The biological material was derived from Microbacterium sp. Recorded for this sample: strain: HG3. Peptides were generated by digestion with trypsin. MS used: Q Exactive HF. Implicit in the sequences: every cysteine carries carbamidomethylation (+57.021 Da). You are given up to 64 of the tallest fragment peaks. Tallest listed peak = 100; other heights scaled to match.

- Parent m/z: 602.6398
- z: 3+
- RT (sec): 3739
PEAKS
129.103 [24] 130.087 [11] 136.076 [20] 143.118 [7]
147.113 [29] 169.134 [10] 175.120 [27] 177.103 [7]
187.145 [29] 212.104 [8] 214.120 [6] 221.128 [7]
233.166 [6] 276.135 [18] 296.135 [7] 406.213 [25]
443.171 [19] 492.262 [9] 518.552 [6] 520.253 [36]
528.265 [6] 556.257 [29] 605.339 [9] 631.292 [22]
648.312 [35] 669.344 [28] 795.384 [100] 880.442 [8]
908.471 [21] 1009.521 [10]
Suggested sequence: TGHM[Oxidation]ILQTLFQNCVK
Certainty: 0.99
Modified residues: oxidation on M4
Mass error: +0.6 ppm
Share of listed intensity explained: 76%
Backbone bonds with an ion: 11 of 14
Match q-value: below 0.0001
Stretches of unproven order: T1-H3, C13-V14
Explained peaks: 147.113: y1 | 406.213: y3 | 520.253: y4 | 648.312: y5 | 795.384: y6 | 908.471: y7 | 1009.521: y8 | 296.135: b3 | 443.171: b4 | 556.257: b5 | 669.344: b6 | 129.103: y1-H2O | 130.087: y1-NH3 | 631.292: y5-NH3 | 605.339: b6-CH4SO | 880.442: b8-H2O | 528.265: a5 | 276.135: internal-FQ